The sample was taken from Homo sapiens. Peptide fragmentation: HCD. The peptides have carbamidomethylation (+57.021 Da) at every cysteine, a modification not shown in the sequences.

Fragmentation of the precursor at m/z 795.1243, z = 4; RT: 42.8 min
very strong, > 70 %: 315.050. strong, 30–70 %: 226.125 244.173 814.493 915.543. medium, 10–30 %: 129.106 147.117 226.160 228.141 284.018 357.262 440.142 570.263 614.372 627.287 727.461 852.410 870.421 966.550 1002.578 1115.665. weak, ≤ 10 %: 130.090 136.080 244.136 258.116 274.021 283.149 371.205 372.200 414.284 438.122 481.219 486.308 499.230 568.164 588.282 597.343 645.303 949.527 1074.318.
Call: [+43.0058]-RGSVQSEGPGAPAHSCSPPCLSTSLQEIPK [tentative, 45%]; alternatively something else [tentative, 55%]
Peak labels: 570.263 (b17³⁺)